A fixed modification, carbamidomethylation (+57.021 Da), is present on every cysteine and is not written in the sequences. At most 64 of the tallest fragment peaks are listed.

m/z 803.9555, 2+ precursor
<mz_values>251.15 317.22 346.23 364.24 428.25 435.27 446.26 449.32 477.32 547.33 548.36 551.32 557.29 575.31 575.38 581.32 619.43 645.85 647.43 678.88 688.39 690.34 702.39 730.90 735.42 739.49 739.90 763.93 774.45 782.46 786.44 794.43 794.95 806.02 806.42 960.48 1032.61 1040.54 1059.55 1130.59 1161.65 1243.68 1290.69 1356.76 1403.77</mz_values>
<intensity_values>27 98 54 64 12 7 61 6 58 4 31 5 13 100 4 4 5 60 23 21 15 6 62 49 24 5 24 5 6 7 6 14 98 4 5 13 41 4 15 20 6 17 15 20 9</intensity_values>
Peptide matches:
#1 HLLLAVRNDEELGK 99%
Mods: none; Chemical formula: C70H119N21O22; Error: +7.8 ppm; Cleavages seen: 12 of 13; Neutral mass: 1605.896 Da
Ion assignments:
y3: 317.22
y4: 446.26
y5: 575.31
y6: 690.34
y8: 960.48
y9: 1059.55
y10: 1130.59
y11: 1243.68
y12: 1356.76
y12(2+): 678.88
y13(2+): 735.42
b2: 251.15
b3: 364.24
b4: 477.32
b5: 548.36
b6: 647.43
b9: 1032.61
b10: 1161.65
b10(2+): 581.32
b11: 1290.69
b11(2+): 645.85
b12: 1403.77
b12(2+): 702.39
b13(2+): 730.90
y4-H2O: 428.25
b3-H2O: 346.23
a4: 449.32
a6: 619.43
precursor-H2O(2+): 794.95

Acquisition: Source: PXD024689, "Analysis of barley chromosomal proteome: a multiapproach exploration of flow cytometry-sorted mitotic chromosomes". This sample is of Hordeum vulgare origin. Sample details: strain: Morex. Digestion of the proteins employed trypsin. MS instrument: maXis.